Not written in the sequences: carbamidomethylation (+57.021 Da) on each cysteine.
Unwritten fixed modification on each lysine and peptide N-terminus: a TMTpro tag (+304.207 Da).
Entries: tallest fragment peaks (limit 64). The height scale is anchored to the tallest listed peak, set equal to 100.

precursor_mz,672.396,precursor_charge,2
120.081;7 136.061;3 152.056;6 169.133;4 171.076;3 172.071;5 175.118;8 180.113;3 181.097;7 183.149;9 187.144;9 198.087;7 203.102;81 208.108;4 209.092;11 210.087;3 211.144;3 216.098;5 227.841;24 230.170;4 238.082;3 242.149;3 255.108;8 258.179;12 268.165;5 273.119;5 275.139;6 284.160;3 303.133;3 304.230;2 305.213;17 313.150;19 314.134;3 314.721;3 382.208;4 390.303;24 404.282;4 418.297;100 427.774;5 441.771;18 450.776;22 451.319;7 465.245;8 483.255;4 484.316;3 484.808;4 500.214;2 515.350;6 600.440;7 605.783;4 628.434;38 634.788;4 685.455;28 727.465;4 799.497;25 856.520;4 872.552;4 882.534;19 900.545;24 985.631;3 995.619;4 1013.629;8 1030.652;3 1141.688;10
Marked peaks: 203.102 -> y2 +PS, 418.297 -> b1 +L, 515.350 -> b2 +P, 628.434 -> b3 +I, 685.455 -> b4 +G, 799.497 -> b5 +N, 900.545 -> b6 +T, 1013.629 -> b7 +I, 1141.688 -> b8 +Q, 313.150 -> y3-H2O, 314.134 -> y3-NH3, 882.534 -> b6-H2O, 995.619 -> b7-H2O, 390.303 -> a1, 600.440 -> a3, 872.552 -> a6, 985.631 -> a7, 172.071 -> internal-GN, 183.149 -> internal-PI-CO, 198.087 -> internal-NT-H2O, 211.144 -> internal-PI, 216.098 -> internal-NT, 242.149 -> internal-IQ, 255.108 -> internal-GNT-H2O, 268.165 -> internal-PIG, 273.119 -> internal-GNT, 382.208 -> internal-PIGN, 483.255 -> internal-PIGNT, 305.213 -> whole tag
ID: LPIGNTIQPS (0.99)
PTMs: only the fixed ones
Elemental formula: C54[13C]7H103N13[15N]2O18
Bond coverage: 8 of 9
From protein: U4/U6 small nuclear ribonucleoprotein Prp3 (PRPF3, O43395)
Location: 181-190
Taxon: Homo sapiens
Observed mass: 1342.777 Da
Termini: one end was not made by the enzyme

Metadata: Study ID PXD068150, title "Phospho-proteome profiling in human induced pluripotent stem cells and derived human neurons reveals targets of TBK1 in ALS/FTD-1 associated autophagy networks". The origin of the sample is Homo sapiens. Conditions of this sample: method: TMTpro 18-plex, Orbitrap HCD MS2. The digesting enzyme was trypsin. The spectra were recorded with HCD fragmentation.